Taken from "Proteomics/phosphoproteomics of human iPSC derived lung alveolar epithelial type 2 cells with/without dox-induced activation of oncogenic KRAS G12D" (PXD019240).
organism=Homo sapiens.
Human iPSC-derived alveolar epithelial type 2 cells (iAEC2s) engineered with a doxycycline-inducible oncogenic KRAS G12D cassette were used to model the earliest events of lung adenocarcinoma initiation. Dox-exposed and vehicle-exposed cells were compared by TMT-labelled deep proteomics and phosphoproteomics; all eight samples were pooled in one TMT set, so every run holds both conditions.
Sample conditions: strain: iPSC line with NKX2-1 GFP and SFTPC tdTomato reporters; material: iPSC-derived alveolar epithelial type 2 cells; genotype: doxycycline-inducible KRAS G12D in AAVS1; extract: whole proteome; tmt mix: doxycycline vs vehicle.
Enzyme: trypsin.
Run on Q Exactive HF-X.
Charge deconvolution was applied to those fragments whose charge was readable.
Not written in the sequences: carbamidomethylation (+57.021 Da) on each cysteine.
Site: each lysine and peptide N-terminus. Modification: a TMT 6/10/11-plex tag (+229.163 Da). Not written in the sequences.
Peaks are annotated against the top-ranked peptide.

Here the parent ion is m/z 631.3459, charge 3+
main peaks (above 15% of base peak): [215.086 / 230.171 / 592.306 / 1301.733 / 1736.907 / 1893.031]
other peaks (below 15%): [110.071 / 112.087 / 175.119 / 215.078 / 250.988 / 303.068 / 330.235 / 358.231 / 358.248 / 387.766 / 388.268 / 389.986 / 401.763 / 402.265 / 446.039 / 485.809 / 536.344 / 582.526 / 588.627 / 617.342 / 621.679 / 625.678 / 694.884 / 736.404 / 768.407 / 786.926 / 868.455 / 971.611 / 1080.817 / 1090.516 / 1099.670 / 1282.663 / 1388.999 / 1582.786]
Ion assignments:
175.119	y1
592.306	y5
1090.516	y10
358.231	b1
358.248	b2(2+)
401.763	b3(2+)
485.809	b5(2+)
786.926	b11-NH3(2+)
330.235	a1
625.678	precursor-NH3(3+)
112.087	imm R-NH3
230.171	cleaved tag
Ranking:
* QKSPAQSDSTTQR, 0.99
Mods: only the fixed ones
Chemical formula: C72[13C]8H136N22[15N]2O28
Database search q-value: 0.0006
Protein match: AF4/FMR2 family member 4 (AFF4, Q9UHB7)
Location: 547-559
Taxon: Homo sapiens
Order not shown by the fragments: P4-A5, Q6-D8, S9-Q12